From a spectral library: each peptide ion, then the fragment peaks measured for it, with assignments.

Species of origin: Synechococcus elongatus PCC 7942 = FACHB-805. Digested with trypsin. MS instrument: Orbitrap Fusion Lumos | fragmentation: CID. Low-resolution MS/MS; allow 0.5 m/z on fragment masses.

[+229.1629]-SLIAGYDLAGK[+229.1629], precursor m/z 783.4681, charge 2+
230.2	11	?
289.2	6	a1
317.2	20	b1
376.2	11	y1
402.4	11	a2
412.4	6	b2-H2O
430.3	55	b2
431.4	8	b2 isotope
433.3	31	y2
434.4	8	y2 isotope
504.3	25	y3
515.4	16	a3
542.4	6	?
543.4	69	b3
544.4	20	b3 isotope
614.4	55	b4
615.5	14	b4 isotope
616.5	8	?
617.4	100	y4
618.5	25	y4 isotope
671.5	24	b5
705.8	5	?
731.7	6	?
732.4	36	y5
733.5	10	y5 isotope
750.6	44	?
751.5	19	?
752.6	6	?
754.6	6	?
756.6	6	?
765.5	6	?
773.7	21	?
774.7	35	parent-H2O^2
775.5	9	?
806.6	6	a6
833.5	7	?
834.6	24	b6
835.6	6	b6 isotope
895.4	18	y6
896.5	7	y6 isotope
949.5	85	b7
950.5	41	b7 isotope
951.5	9	?
952.5	71	y7
953.5	23	y7 isotope
1022.6	6	?
1023.6	73	y8
1024.6	42	y8 isotope
1025.6	12	?
1062.6	22	b8
1063.6	11	b8 isotope
1133.8	17	b9
1134.7	10	b9 isotope
1136.7	24	y9
1137.7	16	y9 isotope
1249.7	9	y10
1250.8	7	y10 isotope
1336.8	12	?
1337.7	6	?
1408.8	20	?
1409.7	17	?
1410.8	15	?
1411.8	21	?
1412.8	11	?
Estimated probability: 0.99

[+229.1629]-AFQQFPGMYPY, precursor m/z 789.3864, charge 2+
261.1	2	y2-H2O
279.1	52	y2
280.1	6	?
301.2	3	b1
329.2	3	?
376.3	2	?
421.3	3	?
442.2	34	y3
443.2	5	y3 isotope
449.2	7	?
473.6	3	?
503.4	10	?
566.8	2	?
568.9	11	?
576.4	3	b3
589.3	2	?
619.4	2	?
630.7	2	?
636.3	2	?
641.4	2	?
646.5	2	?
650.2	19	?
650.9	10	?
673.1	2	?
677.6	4	?
687.2	7	?
688.4	5	?
698.9	4	?
699.6	3	?
700.5	2	?
704.5	9	b4
705.4	2	b4 isotope
717.5	11	?
718.5	6	?
727.3	83	y6
728.3	22	y6 isotope
744.0	12	?
745.1	2	?
752.5	2	?
760.5	4	?
761.6	3	?
770.4	4	?
771.4	7	?
772.6	3	?
780.1	7	?
781.0	6	?
850.5	4	?
851.4	85	b5
852.5	30	b5 isotope
874.3	8	y7
875.4	3	y7 isotope
892.4	3	?
991.6	5	?
1002.4	2	y8
1005.6	4	b7
1006.6	2	b7 isotope
1135.7	3	?
1136.5	49	b8
1137.5	28	b8 isotope
1138.7	5	?
1251.6	5	?
1298.7	4	?
1299.6	100	b9
1300.6	64	b9 isotope
Estimated probability: 0.99

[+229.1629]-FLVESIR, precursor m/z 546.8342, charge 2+
175.0	5	y1
203.1	3	?
230.1	18	?
346.4	8	?
349.2	3	a1
371.5	3	?
375.2	27	y3
376.3	41	?
377.3	16	?
378.3	5	?
380.8	13	?
389.7	12	?
390.4	5	?
391.3	3	?
420.8	4	?
432.4	7	?
433.4	13	?
437.3	100	?
446.4	66	?
447.4	4	?
458.4	3	?
459.3	7	?
481.3	4	?
488.9	29	?
490.3	8	b2
502.9	78	?
504.2	5	y4
511.4	5	?
516.3	4	?
518.4	4	?
526.2	5	?
528.3	12	?
529.4	6	?
530.4	7	?
531.8	4	?
534.4	4	?
537.7	14	parent-H2O^2
538.5	13	?
540.6	4	?
589.4	11	b3
590.4	4	b3 isotope
603.4	6	y5
691.5	5	?
716.5	10	y6
717.5	5	y6 isotope
718.5	32	b4
719.5	11	b4 isotope
741.7	4	?
778.5	3	?
787.5	6	b5-H2O
805.5	14	b5
806.5	6	b5 isotope
863.5	6	?
891.6	11	?
892.6	3	?
900.5	6	b6-H2O
918.7	4	b6
920.7	3	?
934.6	4	?
935.5	8	?
936.6	11	?
937.6	12	?
938.6	7	?
939.7	3	?
Estimated probability: 0.99